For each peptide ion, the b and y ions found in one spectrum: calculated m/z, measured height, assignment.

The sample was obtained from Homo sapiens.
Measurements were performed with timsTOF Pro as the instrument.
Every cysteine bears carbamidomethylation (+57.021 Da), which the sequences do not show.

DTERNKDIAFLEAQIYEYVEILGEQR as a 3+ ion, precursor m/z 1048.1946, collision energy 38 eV
BEGIN PEAKS
"303.1775","100" (y2)
"432.2201","79" (y3)
"489.2416","84" (y4)
"602.3256","77" (y5)
"715.4097","33" (y6)
"844.4523","53" (y7)
"872.9468","52" (b15++)
"954.4785","51" (b16++)
"1018.9998","56" (b17++)
"1050.5360","100" (y17++)
"1150.0657","22" (b19++)
"1235.6266","47" (y10)
"1271.1290","42" (b21++)
"1398.6899","35" (y11)
END PEAKS

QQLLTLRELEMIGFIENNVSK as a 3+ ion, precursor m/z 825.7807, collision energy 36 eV
BEGIN PEAKS
"257.1244","92" (b2)
"333.2133","60" (y3)
"370.2085","58" (b3)
"402.2165","81" (y7++)
"427.2664","44" (b7++)
"548.3297","57" (b9++)
"560.8035","60" (y10++)
"561.2991","29" (y5)
"612.8510","49" (b10++)
"626.3237","60" (y11++)
"678.3712","75" (b11++)
"690.3417","74" (y6)
"734.9133","84" (b12++)
"763.4240","100" (b13++)
"803.4258","73" (y7)
"853.5254","28" (b7)
"889.9589","45" (y15++)
"950.4942","49" (y8)
"958.0215","65" (b16++)
"997.0248","79" (y17++)
"1007.5156","40" (y9)
"1053.5668","69" (y18++)
"1110.1089","58" (y19++)
"1120.5997","57" (y10)
"1121.5986","29" (b19++)
"1251.6401","14" (y11)
"1355.7351","6" (b11)
"1525.8407","58" (b13)
END PEAKS

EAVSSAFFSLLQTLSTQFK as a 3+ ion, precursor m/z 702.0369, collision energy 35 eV
BEGIN PEAKS
"474.2195","73" (b5)
"523.2875","68" (y4)
"545.2566","45" (b6)
"610.3195","100" (y5)
"692.3250","79" (b7)
"723.4036","100" (y6)
"824.4512","54" (y7)
"859.4616","75" (y15++)
"926.4254","48" (b9)
"952.5098","72" (y8)
"952.5118","58" (y17++)
"1039.5095","52" (b10)
"1065.5939","38" (y9)
END PEAKS

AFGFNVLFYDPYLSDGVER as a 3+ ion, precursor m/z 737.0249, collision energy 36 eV
BEGIN PEAKS
"304.1616","53" (y2)
"460.2514","75" (y4)
"575.2784","69" (y5)
"662.3104","96" (y6)
"749.3981","50" (b7)
"775.3945","43" (y7)
"938.4578","51" (y8)
"1035.5105","69" (y9)
"1150.5375","100" (y10)
END PEAKS

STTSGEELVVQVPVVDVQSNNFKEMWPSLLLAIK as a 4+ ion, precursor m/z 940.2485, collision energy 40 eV
BEGIN PEAKS
"805.3574","78" (b8)
"854.5710","74" (y8)
"904.4258","44" (b9)
"1003.4943","100" (b10)
"1117.0879","61" (y19++)
"1131.5529","26" (b11)
"1166.6221","77" (y20++)
"1229.6266","39" (b23++)
"1264.6827","42" (y22++)
END PEAKS

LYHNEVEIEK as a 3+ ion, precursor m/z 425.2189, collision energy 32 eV
BEGIN PEAKS
"276.1554","89" (y2)
"389.2395","100" (y3)
"499.2511","82" (y8++)
"518.2820","67" (y4)
"528.2565","64" (b4)
"617.3505","97" (y5)
"657.2991","68" (b5)
END PEAKS

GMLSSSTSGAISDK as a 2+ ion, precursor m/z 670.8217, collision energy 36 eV
BEGIN PEAKS
"462.2558","100" (y4)
"590.3144","90" (y6)
"677.3464","54" (y7)
"778.3941","98" (y8)
"865.4261","35" (y9)
"952.4582","73" (y10)
"1039.4902","58" (y11)
END PEAKS

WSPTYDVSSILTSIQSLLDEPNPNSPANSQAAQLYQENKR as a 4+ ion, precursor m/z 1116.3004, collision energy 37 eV
BEGIN PEAKS
"472.2191","44" (b4)
"674.3580","43" (y5)
"750.3093","43" (b6)
"849.3777","62" (b7)
"859.4344","100" (y15++)
"1008.4983","65" (y18++)
"1114.0461","32" (y20++)
"1136.5259","52" (b10)
"1236.0809","38" (y22++)
"1249.6100","38" (b11)
"1292.6229","45" (y23++)
"1350.6576","48" (b12)
END PEAKS

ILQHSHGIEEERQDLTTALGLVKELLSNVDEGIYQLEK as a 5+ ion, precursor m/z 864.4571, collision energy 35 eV
BEGIN PEAKS
"389.2395","24" (y3)
"517.2980","46" (y4)
"579.3250","28" (b5)
"597.3061","6" (y10++)
"680.3614","61" (y5)
"716.3839","18" (b6)
"793.4454","100" (y6)
"850.4669","29" (y7)
"979.5095","60" (y8)
"1074.0834","64" (y19++)
"1086.5558","56" (b19++)
"1094.5364","12" (y9)
"1130.6254","42" (y20++)
END PEAKS